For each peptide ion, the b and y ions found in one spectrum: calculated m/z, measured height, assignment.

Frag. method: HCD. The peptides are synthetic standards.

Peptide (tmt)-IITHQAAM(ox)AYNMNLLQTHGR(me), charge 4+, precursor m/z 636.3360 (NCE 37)
189.135	529	y_1
192.111	80	y_3^2
246.156	160	y_2
343.254	130	b_1
347.726	110	b_4^2
363.206	80	y_6^2
383.215	210	y_3
411.755	480	b_5^2
447.274	370	b_6^2
456.338	130	b_2
476.770	90	y_8^2
482.793	460	b_7^2
484.263	480	y_4
556.310	859	b_8^2
557.386	260	b_3
591.829	999	b_9^2
612.321	769	y_5
673.360	230	b_10^2
694.445	240	b_4
725.405	599	y_6
730.382	779	b_11^2
795.902	220	b_12^2
838.489	380	y_7
852.924	160	b_13^2
952.532	250	y_8
964.578	100	b_7
1197.616	100	y_10

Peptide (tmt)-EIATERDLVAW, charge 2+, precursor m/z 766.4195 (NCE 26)
205.097	130	y_1
276.134	180	y_2
359.213	260	b_1
465.266	80	b_6^2
472.297	170	b_2
522.780	440	b_7^2
543.334	80	b_3
579.322	120	b_8^2
628.856	579	b_9^2
644.382	50	b_4
664.375	999	b_10^2
759.415	190	y_6
773.424	150	b_5
888.457	30	y_7
989.505	80	y_8
1044.552	40	b_7
1060.542	180	y_9
1157.636	30	b_8
1173.626	210	y_10
1256.705	90	b_9
1327.742	60	b_10

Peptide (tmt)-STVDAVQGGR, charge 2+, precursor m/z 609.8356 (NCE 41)
175.119	360	y_1
232.140	40	y_2
289.162	130	y_3
317.202	190	b_1
417.220	90	y_4
418.250	190	b_2
516.289	50	y_5
517.318	100	b_3
587.326	999	y_6
632.345	989	b_4
702.353	130	y_7
703.382	729	b_5
801.421	90	y_8
802.451	260	b_6
902.469	120	y_9
930.509	50	b_7

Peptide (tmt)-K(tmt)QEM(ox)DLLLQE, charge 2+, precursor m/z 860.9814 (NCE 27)
276.119	160	y_2
389.203	80	y_3
502.287	20	y_4
553.799	440	b_5^2
587.428	40	b_1
610.341	460	b_6^2
615.371	20	y_5
666.883	999	b_7^2
715.487	20	b_2
723.426	819	b_8^2
787.455	509	b_9^2
844.529	30	b_3
991.565	10	b_4
1106.592	40	b_5
1219.676	40	b_6
1332.760	60	b_7
1445.844	60	b_8

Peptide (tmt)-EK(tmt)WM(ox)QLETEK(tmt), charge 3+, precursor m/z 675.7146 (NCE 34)
358.739	305	b_2^2
359.213	236	b_1
376.276	555	y_1
451.779	375	b_3^2
505.318	416	y_2
525.296	333	b_4^2
589.326	527	b_5^2
606.366	999	y_3
645.868	347	b_6^2
710.389	402	b_7^2
716.471	111	b_2
735.409	902	y_4
760.913	69	b_8^2
825.434	153	b_9^2
833.966	42	y_9^2
848.493	430	y_5
976.551	166	y_6

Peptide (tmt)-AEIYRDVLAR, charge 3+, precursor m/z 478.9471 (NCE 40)
175.119	270	y_1
246.156	120	y_2
301.207	340	b_1
359.240	410	y_3
365.222	30	y_6^2
430.250	999	b_2
446.754	849	y_7^2
458.309	270	y_4
503.296	310	y_8^2
538.801	290	b_7^2
567.817	10	y_9^2
573.336	210	y_5
630.861	30	b_9^2
1076.594	10	b_7

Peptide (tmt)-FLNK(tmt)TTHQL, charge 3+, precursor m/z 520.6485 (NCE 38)
132.102	60	y_1
260.160	60	y_2
377.239	120	b_1
397.219	60	y_3
481.315	230	b_4^2
490.323	80	b_2
531.839	410	b_5^2
582.363	999	b_6^2
604.366	40	b_3
650.893	320	b_7^2
1163.719	10	b_6

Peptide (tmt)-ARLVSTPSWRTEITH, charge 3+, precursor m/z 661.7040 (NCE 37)
156.077	999	y_1
229.158	50	b_2^2
257.124	150	y_2
285.700	20	b_3^2
301.207	10	b_1
335.234	20	b_4^2
378.750	40	b_5^2
429.274	40	b_6^2
457.308	20	b_2
521.316	50	b_8^2
563.786	20	y_9^2
614.356	20	b_9^2
692.407	30	b_10^2
807.452	200	b_12^2
857.541	20	b_6
863.994	50	b_13^2
914.518	90	b_14^2
1041.625	10	b_8
1126.564	50	y_9
1314.644	10	y_11

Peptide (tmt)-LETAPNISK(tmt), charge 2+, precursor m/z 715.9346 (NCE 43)
343.254	599	b_1
376.276	500	y_1
463.308	619	y_2
472.297	999	b_2
573.345	929	b_3
576.392	200	y_3
644.382	599	b_4
690.435	100	y_4
741.434	60	b_5
787.488	809	y_5
855.477	200	b_6
858.525	170	y_6
959.572	70	y_7
968.561	40	b_7
1055.593	40	b_8
1088.615	50	y_8

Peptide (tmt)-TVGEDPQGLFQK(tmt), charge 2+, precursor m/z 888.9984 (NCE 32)
331.218	200	b_1
376.276	180	y_1
430.286	150	b_2
487.308	70	b_3
504.334	140	y_2
523.813	20	y_7^2
616.350	130	b_4
651.403	170	y_3
731.377	999	b_5
764.487	40	y_4
821.508	120	y_5
828.430	10	b_6
949.567	20	y_6
956.489	50	b_7
1013.510	50	b_8
1046.620	729	y_7
1126.594	60	b_9
1161.646	60	y_8
1273.663	30	b_10
1290.689	20	y_9
1347.711	70	y_10
1401.721	20	b_11
1446.779	40	y_11

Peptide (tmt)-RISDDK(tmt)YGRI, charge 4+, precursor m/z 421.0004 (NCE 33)
132.102	87	y_1
193.639	312	b_1^2
250.181	50	b_2^2
293.697	37	b_3^2
345.224	200	y_3
351.211	961	b_4^2
386.271	37	b_1
391.905	425	b_6^3
408.724	999	b_5^2
433.276	537	y_5^2
446.259	337	b_7^3
465.266	624	b_8^3
490.790	799	y_6^2
508.288	824	y_4
548.303	487	y_7^2
591.819	524	y_8^2
648.361	137	y_9^2
697.396	62	b_8^2
701.414	37	b_4